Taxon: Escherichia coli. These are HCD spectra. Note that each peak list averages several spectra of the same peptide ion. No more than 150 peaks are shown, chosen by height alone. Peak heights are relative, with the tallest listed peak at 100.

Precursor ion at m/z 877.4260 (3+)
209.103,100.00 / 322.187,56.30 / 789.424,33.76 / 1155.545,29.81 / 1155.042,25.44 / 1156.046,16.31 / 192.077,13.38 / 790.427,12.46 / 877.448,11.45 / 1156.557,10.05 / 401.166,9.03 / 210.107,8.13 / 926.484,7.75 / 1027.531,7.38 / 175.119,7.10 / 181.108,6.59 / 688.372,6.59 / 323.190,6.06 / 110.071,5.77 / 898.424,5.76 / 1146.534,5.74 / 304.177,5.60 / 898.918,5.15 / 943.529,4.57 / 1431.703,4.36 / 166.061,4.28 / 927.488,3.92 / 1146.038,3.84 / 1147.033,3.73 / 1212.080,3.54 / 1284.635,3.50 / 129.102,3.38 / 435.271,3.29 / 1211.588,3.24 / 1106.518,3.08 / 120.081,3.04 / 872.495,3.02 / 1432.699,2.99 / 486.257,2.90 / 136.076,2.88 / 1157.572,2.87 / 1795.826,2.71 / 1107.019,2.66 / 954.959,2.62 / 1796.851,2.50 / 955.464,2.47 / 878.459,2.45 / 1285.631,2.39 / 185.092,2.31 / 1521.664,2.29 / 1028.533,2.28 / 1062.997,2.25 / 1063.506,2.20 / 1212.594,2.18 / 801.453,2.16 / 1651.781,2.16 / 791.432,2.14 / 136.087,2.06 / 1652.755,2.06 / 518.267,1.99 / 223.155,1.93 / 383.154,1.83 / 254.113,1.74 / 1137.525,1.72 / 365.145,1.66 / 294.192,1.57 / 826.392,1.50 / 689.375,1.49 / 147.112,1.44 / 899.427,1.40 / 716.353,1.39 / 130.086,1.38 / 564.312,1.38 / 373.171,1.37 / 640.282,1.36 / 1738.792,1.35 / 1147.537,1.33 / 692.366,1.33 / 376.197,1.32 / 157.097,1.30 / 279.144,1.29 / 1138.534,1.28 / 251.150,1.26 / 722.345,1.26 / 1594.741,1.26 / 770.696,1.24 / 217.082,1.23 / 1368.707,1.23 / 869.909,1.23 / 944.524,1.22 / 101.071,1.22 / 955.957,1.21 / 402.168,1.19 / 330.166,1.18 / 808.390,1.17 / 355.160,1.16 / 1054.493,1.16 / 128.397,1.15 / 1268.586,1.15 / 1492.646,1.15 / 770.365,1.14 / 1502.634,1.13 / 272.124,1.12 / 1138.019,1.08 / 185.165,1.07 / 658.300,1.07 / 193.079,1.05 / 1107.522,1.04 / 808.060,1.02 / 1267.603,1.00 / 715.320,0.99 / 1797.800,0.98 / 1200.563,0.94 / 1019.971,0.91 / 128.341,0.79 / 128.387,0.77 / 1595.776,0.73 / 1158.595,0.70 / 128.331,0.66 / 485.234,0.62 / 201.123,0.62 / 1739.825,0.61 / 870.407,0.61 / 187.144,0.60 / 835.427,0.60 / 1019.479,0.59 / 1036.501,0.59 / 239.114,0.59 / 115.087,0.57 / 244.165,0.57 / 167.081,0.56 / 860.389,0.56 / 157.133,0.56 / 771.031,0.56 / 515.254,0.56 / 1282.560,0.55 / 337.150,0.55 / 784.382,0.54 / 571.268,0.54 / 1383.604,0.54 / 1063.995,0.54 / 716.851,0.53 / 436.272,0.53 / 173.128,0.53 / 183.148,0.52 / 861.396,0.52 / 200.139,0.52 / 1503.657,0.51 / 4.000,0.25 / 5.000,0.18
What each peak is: 175.119 y1, 435.271 y3, 564.312 y4, 692.366 y5, 789.424 y6, 926.484 y7, 1027.531 y8, 1284.635 y10, 1431.703 y11, 716.353 y11²⁺, 1651.781 y13, 826.392 y13²⁺, 869.909 y14²⁺, 1795.826 y15, 898.424 y15²⁺, 954.959 y16²⁺, 1019.479 y17²⁺, 1062.997 y18²⁺, 1106.518 y19²⁺, 770.365 y20³⁺, 1211.588 y21²⁺, 808.060 y21³⁺, 209.103 b2, 322.187 b3, 722.345 b7, 835.427 b8, 1036.501 b11, 1155.042 b21²⁺, 1267.603 y10-NH3, 1054.493 y18-NH3²⁺, 304.177 b3-H2O, 1146.038 b21-H2O²⁺, 181.108 a2, 294.192 a3, 157.097 int PS-CO, 167.081 int PS-H2O, 185.092 int PS, 217.082 int SE, 223.155 int HI-CO, 239.114 int TH, 251.150 int HI, 254.113 int PSS-H2O, 272.124 int PSS, 330.166 int SEI, 337.150 int PQE-H2O, 355.160 int PQE, 365.145 int GSGY, 401.166 int PSSE, 518.267 int QELF, 571.268 int PSSEIG, 101.071 immonium Q, 110.071 immonium H, 120.081 immonium F, 136.076 immonium Y, 210.107 b2 13C, 323.190 b3 13C, 402.168 int PSSE 13C, 436.272 y3 13C, 716.851 y11²⁺ 13C, 770.696 y20³⁺ 13C, 771.031 y20³⁺ 13C2, 790.427 y6 13C, 791.432 y6 13C2, 808.390 y21³⁺ 13C, 870.407 y14²⁺ 13C, 898.918 y15²⁺ 13C, 899.427 y15²⁺ 13C2, 927.488 y7 13C, 955.464 y16²⁺ 13C, 955.957 y16²⁺ 13C2, 1019.971 y17²⁺ 13C, 1028.533 y8 13C, 1063.506 y18²⁺ 13C, 1063.995 y18²⁺ 13C2, 1107.019 y19²⁺ 13C, 1107.522 y19²⁺ 13C2, 1146.534 b21-H2O²⁺ 13C, 1147.033 b21-H2O²⁺ 13C2, 1147.537 b21-H2O²⁺ 13C3, 1155.545 b21²⁺ 13C, 1156.046 b21²⁺ 13C2, 1156.557 b21²⁺ 13C3, 1212.080 y21²⁺ 13C, 1212.594 y21²⁺ 13C2, 1268.586 y10-NH3 13C, 1285.631 y10 13C, 1432.699 y11 13C, 1796.851 y15 13C
Candidate: AHIPSSEIGSGYFQETHPQELFR [almost certain]
Formula: C118H172N32O37
Protein's organism: Escherichia coli